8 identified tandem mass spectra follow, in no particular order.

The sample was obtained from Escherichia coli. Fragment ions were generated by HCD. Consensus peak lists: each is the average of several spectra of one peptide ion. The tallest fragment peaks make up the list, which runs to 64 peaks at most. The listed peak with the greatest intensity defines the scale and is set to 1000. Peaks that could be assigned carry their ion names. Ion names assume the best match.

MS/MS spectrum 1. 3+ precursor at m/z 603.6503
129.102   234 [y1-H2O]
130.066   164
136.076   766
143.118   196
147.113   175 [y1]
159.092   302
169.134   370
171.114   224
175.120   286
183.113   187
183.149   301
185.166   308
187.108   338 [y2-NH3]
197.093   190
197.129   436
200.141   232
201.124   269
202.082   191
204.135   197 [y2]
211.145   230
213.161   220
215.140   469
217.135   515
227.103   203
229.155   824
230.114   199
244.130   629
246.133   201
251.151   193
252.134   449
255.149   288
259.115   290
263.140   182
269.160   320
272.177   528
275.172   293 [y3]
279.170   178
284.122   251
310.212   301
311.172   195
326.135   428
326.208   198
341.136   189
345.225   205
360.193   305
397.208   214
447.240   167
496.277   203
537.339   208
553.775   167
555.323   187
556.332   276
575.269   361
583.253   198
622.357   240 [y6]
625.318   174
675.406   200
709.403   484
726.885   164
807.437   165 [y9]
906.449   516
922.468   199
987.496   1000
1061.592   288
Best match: [Methylthio]-APVIVQFSNGGASFIAGK
Est. probability: 90%
Mods: methylthio (MMTS) blocking on the N-terminus; Elemental formula: C82H129N21O23S; Protein's organism: Escherichia coli; Order not fixed by the main ion series: A1-N9, G10-A12, S13-I15

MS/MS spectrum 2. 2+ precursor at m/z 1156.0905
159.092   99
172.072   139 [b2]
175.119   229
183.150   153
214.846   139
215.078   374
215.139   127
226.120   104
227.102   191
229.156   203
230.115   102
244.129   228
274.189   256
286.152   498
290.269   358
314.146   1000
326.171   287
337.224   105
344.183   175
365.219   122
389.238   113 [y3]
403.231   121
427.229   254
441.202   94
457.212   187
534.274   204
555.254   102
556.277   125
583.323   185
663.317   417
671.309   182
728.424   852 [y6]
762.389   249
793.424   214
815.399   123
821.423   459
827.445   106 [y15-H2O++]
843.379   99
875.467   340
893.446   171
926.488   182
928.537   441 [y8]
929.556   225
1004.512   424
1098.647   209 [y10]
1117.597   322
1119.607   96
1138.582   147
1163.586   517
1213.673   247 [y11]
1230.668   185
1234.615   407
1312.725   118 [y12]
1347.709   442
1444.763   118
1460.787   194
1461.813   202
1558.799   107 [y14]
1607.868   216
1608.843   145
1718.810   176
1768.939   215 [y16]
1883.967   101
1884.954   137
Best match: GNVID[Carboxy]PLDMVDGISLPELLEK
Est. probability: 90%
Mods: carboxylation on D5; Elemental formula: C101H167N23O36S; Protein's organism: Escherichia coli; Order not fixed by the main ion series: G1-N2, V3-D5, P6-L7, D8-M9, G12-I13, S14-L15, P16-L18, L19-K21

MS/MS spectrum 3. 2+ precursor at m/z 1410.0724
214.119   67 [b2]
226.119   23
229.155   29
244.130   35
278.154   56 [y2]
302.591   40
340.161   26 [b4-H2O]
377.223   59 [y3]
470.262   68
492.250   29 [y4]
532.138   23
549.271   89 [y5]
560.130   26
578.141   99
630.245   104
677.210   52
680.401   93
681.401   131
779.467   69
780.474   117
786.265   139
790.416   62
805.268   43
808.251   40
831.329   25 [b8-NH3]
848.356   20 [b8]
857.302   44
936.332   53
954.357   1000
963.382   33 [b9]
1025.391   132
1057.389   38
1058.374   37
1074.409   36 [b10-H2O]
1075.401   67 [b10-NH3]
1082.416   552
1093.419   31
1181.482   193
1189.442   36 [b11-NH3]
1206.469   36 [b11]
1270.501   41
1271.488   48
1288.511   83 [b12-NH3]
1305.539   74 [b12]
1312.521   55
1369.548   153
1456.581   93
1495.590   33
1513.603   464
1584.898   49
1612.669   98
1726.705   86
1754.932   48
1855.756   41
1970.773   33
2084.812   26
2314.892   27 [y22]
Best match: NVGSFDNNDENVGSGM[Oxidation]VGAPAC[Cysteinyl]GDVMK
Est. probability: 90%
Mods: oxidation on M16 and cysteinylation on C22; Elemental formula: C111H175N33O45S4; Protein's organism: Escherichia coli; Order not fixed by the main ion series: N1-V2, G3-F5, D6-N8, E10-N11, G13-C22, M26-K27

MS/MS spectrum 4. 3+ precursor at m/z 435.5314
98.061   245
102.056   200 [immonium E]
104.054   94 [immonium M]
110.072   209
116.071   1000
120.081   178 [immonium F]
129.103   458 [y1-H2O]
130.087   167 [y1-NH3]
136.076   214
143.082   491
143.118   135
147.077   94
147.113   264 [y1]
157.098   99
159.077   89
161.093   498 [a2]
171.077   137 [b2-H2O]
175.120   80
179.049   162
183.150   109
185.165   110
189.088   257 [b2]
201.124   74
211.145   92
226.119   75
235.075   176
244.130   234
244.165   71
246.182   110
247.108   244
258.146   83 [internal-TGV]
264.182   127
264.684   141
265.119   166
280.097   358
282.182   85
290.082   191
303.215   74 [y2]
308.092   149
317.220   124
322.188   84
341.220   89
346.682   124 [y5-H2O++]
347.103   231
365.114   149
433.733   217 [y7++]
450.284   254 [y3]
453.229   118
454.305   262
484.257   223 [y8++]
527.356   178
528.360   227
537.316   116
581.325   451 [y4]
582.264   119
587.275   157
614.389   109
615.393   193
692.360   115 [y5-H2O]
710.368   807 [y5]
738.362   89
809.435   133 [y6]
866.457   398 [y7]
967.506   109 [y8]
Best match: STC[Methylthio]TGVEMFRK
Est. probability: 99%
Mods: methylthio (MMTS) blocking on C3; Elemental formula: C53H89N15O17S3; Order not fixed by the main ion series: S1-T2

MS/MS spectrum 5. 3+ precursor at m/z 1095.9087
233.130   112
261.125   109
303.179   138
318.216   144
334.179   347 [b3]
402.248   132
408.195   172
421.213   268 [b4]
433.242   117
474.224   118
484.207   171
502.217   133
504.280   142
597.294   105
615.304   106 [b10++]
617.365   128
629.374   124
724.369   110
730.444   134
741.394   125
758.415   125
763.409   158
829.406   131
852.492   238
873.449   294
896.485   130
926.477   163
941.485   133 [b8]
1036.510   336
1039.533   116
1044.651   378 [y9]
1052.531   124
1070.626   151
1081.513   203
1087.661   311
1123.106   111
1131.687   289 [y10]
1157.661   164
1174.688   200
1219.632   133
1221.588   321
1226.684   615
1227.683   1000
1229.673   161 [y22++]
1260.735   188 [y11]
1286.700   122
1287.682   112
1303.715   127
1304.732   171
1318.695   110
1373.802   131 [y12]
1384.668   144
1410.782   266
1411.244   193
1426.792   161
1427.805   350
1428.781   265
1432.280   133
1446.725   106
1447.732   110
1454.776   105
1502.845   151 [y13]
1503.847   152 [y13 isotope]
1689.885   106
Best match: GYLSPYFINK[Methylthio]PETGAVELESPFILLADKK
Est. probability: 90%
Mods: methylthio (MMTS) blocking on K10; Elemental formula: C154H237N33O44S; Protein's organism: Escherichia coli; Order not fixed by the main ion series: G1-L3, P5-F7, N9-K10, P11-V16, P21-K29

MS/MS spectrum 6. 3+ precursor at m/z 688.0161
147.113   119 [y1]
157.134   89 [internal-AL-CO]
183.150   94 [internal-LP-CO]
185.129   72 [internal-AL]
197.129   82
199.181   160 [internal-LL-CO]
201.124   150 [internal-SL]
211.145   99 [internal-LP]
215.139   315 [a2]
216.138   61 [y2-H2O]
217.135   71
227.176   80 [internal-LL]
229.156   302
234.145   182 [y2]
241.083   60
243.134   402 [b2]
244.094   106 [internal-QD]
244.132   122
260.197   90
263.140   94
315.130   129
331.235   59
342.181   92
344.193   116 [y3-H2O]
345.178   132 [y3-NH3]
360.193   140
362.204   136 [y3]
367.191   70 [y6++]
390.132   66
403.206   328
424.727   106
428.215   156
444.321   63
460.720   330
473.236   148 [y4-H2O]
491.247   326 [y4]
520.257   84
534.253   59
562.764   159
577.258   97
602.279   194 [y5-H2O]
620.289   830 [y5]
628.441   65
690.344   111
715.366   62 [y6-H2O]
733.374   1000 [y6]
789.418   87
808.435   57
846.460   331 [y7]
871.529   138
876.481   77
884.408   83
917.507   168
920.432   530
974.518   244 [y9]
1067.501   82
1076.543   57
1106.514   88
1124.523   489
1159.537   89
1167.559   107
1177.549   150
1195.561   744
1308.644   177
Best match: LELPSLQDF[Nitro]GALLEEQSK
Est. probability: 99%
Mods: nitration on F9; Elemental formula: C90H144N22O33; Protein's organism: Escherichia coli; Order not fixed by the main ion series: L1-E2, L3-F9, G10-A11

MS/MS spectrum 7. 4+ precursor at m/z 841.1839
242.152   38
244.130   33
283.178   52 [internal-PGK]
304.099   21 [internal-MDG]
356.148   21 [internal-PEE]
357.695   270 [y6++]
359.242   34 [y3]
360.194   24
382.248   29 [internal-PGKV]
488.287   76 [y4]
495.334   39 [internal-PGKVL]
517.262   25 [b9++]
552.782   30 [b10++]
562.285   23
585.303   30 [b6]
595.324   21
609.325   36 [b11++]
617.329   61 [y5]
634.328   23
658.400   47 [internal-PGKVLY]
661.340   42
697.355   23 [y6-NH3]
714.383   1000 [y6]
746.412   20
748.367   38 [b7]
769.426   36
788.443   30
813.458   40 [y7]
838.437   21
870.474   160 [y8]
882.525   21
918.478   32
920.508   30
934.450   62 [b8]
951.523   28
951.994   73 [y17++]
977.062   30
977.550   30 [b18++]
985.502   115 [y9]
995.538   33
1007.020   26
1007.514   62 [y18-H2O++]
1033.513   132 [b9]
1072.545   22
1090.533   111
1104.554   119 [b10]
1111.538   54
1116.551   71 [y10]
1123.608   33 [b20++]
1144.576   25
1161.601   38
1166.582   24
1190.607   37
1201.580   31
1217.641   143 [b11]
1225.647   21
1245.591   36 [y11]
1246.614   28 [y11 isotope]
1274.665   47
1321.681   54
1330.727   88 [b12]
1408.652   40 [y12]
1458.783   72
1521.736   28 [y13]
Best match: GKGNVEYWVALIQ[Deamidated]PGKVLYEMDGVPEELAR
Est. probability: 99%
Mods: deamidation on Q13; Elemental formula: C153H237N37O46S; Protein's organism: Escherichia coli; Order not fixed by the main ion series: G1-E6, P14-V17, L28-R30

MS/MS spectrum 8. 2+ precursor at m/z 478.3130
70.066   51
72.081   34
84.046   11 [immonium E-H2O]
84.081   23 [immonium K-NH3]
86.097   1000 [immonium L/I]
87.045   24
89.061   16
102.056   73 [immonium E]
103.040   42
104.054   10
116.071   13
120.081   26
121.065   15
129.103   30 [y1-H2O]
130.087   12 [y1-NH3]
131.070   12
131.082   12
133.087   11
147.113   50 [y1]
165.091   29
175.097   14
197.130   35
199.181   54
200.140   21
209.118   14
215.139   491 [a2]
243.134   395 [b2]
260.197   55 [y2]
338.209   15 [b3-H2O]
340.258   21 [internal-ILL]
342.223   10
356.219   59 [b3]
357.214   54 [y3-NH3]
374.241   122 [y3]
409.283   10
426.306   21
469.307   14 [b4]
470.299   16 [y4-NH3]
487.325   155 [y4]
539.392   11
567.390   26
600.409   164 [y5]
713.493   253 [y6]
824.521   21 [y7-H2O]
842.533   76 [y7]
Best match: LEILLNLK
Est. probability: 99%
Mods: none; Elemental formula: C45H82N10O12; Protein's organism: Escherichia coli; Order not fixed by the main ion series: none